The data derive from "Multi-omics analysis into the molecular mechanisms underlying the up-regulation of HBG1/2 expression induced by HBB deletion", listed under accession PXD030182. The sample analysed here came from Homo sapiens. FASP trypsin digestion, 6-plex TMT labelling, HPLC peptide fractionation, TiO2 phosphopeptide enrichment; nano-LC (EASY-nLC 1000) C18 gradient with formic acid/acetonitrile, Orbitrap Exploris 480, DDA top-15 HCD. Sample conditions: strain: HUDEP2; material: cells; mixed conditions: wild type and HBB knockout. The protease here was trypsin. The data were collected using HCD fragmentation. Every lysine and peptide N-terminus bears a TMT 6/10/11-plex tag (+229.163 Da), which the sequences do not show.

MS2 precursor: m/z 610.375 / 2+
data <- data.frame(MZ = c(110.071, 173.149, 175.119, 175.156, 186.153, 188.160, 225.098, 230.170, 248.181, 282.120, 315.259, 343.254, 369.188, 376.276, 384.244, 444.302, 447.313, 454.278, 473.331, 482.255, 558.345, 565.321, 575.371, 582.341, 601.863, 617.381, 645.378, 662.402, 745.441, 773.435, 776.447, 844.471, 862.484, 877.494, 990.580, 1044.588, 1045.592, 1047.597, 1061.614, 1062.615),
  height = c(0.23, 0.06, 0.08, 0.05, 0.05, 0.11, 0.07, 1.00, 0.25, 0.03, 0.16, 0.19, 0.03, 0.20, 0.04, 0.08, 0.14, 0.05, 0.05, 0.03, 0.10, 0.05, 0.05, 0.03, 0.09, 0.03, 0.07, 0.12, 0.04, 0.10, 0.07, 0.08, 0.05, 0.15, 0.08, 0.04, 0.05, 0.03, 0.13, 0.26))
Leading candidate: LTNSQAK, 0.99
Calculated mass: 1218.7338 Da | Source protein: WD repeat-containing protein 81 (WDR81, Q562E7) | Location: 253-259 | Species: Homo sapiens | Measured neutral mass: 1218.735 Da
Peak assignments:
- intact tag, 230.170
- a_1, 315.259
- b_1, 343.254
- y_1, 376.276
- b_2, 444.302
- y_2, 447.313
- b_3, 558.345
- y_3, 575.371
- precursor-NH3 2+, 601.863
- a_4, 617.381
- b_4, 645.378
- y_4, 662.402
- a_5, 745.441
- b_5, 773.435
- y_5, 776.447
- b_6, 844.471
- y_6, 877.494